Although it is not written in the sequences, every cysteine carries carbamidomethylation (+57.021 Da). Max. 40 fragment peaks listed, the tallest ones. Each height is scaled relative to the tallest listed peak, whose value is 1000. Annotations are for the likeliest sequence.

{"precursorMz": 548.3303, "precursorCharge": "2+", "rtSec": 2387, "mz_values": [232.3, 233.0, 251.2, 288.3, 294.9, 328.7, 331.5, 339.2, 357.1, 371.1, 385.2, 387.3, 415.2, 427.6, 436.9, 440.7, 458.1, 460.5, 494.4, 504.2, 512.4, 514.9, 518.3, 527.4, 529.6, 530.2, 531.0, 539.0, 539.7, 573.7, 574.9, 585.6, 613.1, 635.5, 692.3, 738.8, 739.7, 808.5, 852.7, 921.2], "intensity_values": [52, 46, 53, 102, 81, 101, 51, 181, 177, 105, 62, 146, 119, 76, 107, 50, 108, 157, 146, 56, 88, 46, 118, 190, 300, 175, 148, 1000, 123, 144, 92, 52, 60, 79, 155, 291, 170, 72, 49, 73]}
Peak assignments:
288.3 y2
387.3 y3
529.6 y5
852.7 y8
357.1 b3
808.5 b8
512.4 y5-NH3
339.2 b3-H2O
692.3 b7-NH3
539.0 precursor-H2O²⁺
Sequences that fit:
1. QDIPLAAVLR	0.99
Chemical formula: C49H86N14O14
Calculated monoisotopic mass: 1094.6448 Da
Precursor error: +1.1 ppm
Intensity explained: 42%
Bond coverage: 5 of 9
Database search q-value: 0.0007
From protein: ATP-dependent helicase/nuclease subunit A (addA, A0A2T5IL05)
Organism: Trichococcus patagoniensis
Observed mass: 1094.646 Da
Order not fixed by the main ion series: Q1-D2, P4-L5, L9-R10

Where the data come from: Taxonomy: Trichococcus patagoniensis. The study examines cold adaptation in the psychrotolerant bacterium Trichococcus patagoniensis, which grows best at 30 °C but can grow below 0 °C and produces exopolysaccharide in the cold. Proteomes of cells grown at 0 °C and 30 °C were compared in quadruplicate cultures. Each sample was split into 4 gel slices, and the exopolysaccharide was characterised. Recorded for this sample: strain: DSM 18806T; material: cells; treatment: growth at 30 °C; extract: French press lysate, in-gel tryptic digest; fraction: gel slice d. Digestion enzyme: trypsin. Setup: LTQ Orbitrap, CID. Fragment m/z values are accurate only to about 0.5.